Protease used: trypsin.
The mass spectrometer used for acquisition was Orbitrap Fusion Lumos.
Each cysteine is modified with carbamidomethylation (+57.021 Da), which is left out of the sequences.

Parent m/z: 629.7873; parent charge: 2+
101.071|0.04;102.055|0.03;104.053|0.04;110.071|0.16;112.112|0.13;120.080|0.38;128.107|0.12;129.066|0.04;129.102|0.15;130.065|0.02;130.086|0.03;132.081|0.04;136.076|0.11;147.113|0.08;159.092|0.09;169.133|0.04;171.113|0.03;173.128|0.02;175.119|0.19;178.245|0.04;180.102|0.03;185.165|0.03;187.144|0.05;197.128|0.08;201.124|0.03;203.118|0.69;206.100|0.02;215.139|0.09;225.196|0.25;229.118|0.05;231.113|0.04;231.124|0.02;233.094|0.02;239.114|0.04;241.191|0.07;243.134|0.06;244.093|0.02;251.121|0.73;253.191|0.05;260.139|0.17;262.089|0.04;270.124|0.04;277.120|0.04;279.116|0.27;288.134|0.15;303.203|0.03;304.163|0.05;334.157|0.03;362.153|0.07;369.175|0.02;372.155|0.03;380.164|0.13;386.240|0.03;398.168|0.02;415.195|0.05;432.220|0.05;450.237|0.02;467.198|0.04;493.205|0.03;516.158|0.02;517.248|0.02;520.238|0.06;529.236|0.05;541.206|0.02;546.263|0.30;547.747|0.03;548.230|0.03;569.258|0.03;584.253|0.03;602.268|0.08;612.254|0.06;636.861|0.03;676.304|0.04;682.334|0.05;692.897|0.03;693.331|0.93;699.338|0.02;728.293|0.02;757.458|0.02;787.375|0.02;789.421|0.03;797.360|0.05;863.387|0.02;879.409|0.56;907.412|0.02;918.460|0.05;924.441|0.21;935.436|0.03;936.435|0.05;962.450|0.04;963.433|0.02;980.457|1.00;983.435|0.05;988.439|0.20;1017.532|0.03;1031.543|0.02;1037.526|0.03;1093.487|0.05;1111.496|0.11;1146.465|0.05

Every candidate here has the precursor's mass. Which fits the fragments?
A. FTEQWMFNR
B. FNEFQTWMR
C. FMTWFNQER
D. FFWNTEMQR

Answer: C, FMTWFNQER. How many b and y ions match? 2 for A, 2 for B, 10 for C and 2 for D.

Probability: 0.99
Assigned peaks: 101.07 [immonium Q] | 102.06 [immonium E] | 104.05 [immonium M] | 120.08 [immonium F] | 159.09 [immonium W] | 175.12 [y1] | 233.09 [internal-MT] | 251.12 [a2] | 260.14 [internal-TW-CO] | 270.12 [internal-TW-H2O] | 279.12 [b2] | 288.13 [internal-TW] | 304.16 [y2] | 334.16 [internal-WF] | 362.15 [b3-H2O] | 380.16 [b3] | 415.20 [y3-NH3] | 432.22 [y3] | 529.24 [y4-NH3] | 546.26 [y4] | 548.23 [b4-H2O] | 676.30 [y5-NH3] | 693.33 [y5] | 879.41 [y6] | 962.45 [y7-H2O] | 963.43 [y7-NH3] | 980.46 [y7] | 1093.49 [y8-H2O] | 1111.50 [y8]